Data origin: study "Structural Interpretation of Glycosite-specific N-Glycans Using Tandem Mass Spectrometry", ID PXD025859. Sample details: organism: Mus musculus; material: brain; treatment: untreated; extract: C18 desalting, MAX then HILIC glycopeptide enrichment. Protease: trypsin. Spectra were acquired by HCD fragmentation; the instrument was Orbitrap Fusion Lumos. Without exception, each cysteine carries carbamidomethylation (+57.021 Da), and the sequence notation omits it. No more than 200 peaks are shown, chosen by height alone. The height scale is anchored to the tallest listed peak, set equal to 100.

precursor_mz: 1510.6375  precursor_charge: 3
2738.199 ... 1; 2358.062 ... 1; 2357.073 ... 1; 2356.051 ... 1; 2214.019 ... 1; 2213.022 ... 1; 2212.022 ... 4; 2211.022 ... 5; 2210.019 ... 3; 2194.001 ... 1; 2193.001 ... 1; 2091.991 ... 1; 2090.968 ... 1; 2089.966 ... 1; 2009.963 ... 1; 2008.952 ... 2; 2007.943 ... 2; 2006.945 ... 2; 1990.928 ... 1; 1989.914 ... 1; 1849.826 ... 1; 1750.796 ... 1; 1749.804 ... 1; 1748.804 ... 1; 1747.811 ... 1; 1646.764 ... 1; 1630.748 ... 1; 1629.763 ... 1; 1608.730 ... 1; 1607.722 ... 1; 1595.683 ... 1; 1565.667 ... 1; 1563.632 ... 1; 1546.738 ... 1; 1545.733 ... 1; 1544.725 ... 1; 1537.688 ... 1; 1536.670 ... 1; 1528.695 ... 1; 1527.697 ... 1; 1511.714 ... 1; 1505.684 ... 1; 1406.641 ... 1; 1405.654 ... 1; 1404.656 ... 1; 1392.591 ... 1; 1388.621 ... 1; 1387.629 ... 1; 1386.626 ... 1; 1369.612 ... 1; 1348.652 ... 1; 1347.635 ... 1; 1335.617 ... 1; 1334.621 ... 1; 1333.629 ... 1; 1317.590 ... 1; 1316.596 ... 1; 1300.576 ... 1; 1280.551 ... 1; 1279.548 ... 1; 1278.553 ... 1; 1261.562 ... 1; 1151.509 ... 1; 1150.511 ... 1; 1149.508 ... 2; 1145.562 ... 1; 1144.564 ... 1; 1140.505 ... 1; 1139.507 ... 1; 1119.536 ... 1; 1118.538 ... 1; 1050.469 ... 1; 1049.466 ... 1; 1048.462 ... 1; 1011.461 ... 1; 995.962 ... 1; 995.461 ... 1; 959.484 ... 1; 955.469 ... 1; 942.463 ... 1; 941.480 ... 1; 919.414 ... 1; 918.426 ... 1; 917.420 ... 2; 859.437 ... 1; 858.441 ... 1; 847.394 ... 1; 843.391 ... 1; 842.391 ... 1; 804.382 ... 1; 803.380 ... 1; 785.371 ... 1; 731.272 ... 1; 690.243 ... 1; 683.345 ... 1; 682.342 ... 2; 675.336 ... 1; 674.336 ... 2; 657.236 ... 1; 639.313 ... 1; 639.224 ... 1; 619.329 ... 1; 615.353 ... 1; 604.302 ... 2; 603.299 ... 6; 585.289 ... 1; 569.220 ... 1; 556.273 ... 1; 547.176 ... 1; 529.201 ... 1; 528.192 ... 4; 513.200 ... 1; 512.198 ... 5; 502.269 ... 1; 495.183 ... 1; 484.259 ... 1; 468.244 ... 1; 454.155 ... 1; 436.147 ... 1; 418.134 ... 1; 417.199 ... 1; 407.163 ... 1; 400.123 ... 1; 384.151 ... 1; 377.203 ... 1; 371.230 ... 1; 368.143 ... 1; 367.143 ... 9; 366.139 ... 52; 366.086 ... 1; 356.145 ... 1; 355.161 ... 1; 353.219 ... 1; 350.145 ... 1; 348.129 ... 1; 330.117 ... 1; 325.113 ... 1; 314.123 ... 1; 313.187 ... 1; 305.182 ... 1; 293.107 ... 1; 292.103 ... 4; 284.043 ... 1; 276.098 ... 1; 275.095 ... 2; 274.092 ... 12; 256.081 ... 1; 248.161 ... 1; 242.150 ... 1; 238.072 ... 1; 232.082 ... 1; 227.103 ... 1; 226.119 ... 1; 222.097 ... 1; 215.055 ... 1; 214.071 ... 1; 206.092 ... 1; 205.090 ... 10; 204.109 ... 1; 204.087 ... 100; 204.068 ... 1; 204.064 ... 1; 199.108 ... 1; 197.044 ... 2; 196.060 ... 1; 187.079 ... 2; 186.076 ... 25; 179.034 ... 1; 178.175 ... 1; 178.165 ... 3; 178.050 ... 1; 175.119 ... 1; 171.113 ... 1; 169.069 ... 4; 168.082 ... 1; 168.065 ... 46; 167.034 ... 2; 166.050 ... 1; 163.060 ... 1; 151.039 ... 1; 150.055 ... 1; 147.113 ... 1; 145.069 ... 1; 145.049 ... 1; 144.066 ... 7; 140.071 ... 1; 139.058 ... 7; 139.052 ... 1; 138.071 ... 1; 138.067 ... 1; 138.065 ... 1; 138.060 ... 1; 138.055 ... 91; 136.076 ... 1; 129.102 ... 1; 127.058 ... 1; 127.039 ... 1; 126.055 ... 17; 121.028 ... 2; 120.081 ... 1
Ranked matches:
#1 AVISMLNETMNEAPEETK, glycosylated (about 2523 Da of glycan, composition uncertain) (very likely, 90%)
Fragment matches: oxonium HexNAc (204.09); oxonium HexNAc fragment (138.06); oxonium HexHexNAc (366.14); oxonium HexNAc-2H2O (168.07); oxonium HexNAc-H2O (186.08); oxonium NeuAc-H2O (274.09); oxonium HexNAc isotope (205.09); oxonium HexHexNAc isotope (367.14); oxonium HexNAc fragment (144.07); y(5) (603.30); Y1 isotope (2211.02); oxonium NeuAc (292.10); oxonium HexNAc-2H2O isotope (169.07); oxonium Hex2HexNAc (528.19); Y1 2nd isotope (2212.02); Y1 (2210.02); y(6) (674.34); Y0 isotope (2007.94); oxonium HexNAc-H2O isotope (187.08); y(5) isotope (604.30); Y0 2nd isotope (2008.95); y(8) (917.42); y(10) (1149.51); Y0 (2006.95); oxonium NeuAc-H2O isotope (275.10); Y1 3rd isotope (2213.02); oxonium HexHexNAc 2nd isotope (368.14); y(9) (1048.46); y(10) isotope (1150.51); oxonium HexNAc 2nd isotope (206.09); oxonium Hex2HexNAc isotope (529.20); y(8) isotope (918.43); Y0 3rd isotope (2009.96); y(6) isotope (675.34); y(9) isotope (1049.47); y(1)-H2O (129.10); y(10) 2nd isotope (1151.51); oxonium HexNAc fragment isotope (145.07); oxonium NeuAc isotope (293.11); int. PEE (356.15); int. PE (227.10); y(9) 2nd isotope (1050.47); oxonium NeuAc-H2O 2nd isotope (276.10); int. PE-CO (199.11)